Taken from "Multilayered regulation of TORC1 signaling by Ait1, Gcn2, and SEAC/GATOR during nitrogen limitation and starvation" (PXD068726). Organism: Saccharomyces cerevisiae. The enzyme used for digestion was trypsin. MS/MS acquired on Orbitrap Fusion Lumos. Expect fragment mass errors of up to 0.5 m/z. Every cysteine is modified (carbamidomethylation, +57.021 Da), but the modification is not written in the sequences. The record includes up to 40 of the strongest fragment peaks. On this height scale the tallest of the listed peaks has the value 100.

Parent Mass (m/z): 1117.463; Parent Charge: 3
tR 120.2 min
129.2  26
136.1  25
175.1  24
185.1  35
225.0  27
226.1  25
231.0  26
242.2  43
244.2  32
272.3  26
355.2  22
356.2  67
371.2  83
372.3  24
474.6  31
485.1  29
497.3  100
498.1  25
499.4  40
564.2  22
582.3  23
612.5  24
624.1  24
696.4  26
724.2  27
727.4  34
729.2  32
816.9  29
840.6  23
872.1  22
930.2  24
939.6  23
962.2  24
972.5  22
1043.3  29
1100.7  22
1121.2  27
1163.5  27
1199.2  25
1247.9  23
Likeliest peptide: GAIVS(+79.97)GDNPEEEEDVDAS(+79.97)EFEEDEVKPVR - 0.90
Modified residues: phosphorylation on S5 and phosphorylation on S18
Elemental formula: C133H206N34O63P2
Monoisotopic mass: 3349.3436 Da
Share of listed intensity explained: 30%
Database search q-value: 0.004
Source protein: Phospholipid-transporting ATPase accessory subunit LEM3 (LEM3, P42838)
Location: 19-47
Species: Saccharomyces cerevisiae
Observed mass: 3349.367 Da
Order not shown by the fragments: G1-A2, V4-E13, D14-D23, E24-V25, P27-V28
Annotated peaks: 371.2 [y3]; 242.2 [b3]; 499.4 [y4]; 727.4 [y6]; 816.9 [y14-H3PO4²⁺]; 696.4 [b8-H3PO4]; 129.2 [b2]; 175.1 [y1]; 372.3 [y3 isotope]; 582.3 [b7-H3PO4]; 972.5 [y16²⁺]